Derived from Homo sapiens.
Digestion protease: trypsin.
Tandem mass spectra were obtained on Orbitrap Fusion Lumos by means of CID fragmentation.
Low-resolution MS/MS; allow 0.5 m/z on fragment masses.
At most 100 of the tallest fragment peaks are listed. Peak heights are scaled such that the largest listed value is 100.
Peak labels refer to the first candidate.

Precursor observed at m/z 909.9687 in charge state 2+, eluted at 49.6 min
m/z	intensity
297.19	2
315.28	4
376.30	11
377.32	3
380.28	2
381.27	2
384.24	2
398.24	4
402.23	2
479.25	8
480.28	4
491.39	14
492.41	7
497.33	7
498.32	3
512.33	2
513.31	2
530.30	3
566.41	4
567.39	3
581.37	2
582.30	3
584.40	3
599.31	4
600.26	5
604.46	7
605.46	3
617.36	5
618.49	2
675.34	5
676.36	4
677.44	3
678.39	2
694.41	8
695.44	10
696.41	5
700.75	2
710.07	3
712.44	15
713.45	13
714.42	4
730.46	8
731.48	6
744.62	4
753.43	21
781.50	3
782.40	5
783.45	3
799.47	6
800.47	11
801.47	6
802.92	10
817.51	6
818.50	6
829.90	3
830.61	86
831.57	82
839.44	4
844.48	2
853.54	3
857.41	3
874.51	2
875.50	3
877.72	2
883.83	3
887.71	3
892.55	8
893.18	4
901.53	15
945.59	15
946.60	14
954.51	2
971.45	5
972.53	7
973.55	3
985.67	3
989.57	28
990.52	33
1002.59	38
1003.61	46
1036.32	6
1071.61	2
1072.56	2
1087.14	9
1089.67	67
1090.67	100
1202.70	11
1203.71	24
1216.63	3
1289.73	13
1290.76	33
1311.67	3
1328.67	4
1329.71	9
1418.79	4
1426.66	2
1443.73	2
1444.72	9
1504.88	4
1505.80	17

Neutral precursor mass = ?
Mass (neutral) 1817.923 Da, computed as (m/z − 1.00728) × 2.

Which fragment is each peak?
- 376.30: y1
- 491.39: y2
- 604.46: y3
- 830.61: y5
- 945.59: y6
- 1002.59: y7
- 1089.67: y8
- 1202.70: y9
- 1289.73: y10
- 1504.88: y12
- 802.92: y13²⁺
- 315.28: b3
- 402.23: b4
- 530.30: b5
- 617.36: b6
- 730.46: b7
- 817.51: b8
- 874.51: b9
- 989.57: b10
- 1328.67: b13
- 1443.73: b14
- 985.67: y7-NH3
- 1071.61: y8-H2O
- 297.19: b3-H2O
- 384.24: b4-H2O
- 512.33: b5-H2O
- 513.31: b5-NH3
- 599.31: b6-H2O
- 600.26: b6-NH3
- 712.44: b7-H2O
- 799.47: b8-H2O
- 800.47: b8-NH3
- 857.41: b9-NH3
- 971.45: b10-H2O
- 972.53: b10-NH3
- 1311.67: b13-NH3
- 1426.66: b14-NH3
- 377.32: y1 13C
- 605.46: y3 13C
- 618.49: b6 13C
- 801.47: b8-NH3 13C
- 973.55: b10-NH3 13C

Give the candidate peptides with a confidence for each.
1. NTVSQSISGDPEIDK[TMT6plex] (99%)

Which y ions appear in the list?
y1, y2, y3, y5, y6, y7, y8, y9, y10, y12 and y13.

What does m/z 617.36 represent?
Peak m/z 617.36 -> b6: the first 6 residues (NTVSQS), charge 1+.

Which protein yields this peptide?
Eukaryotic translation initiation factor 2A (EIF2A, Q9BY44), residues 521 to 535.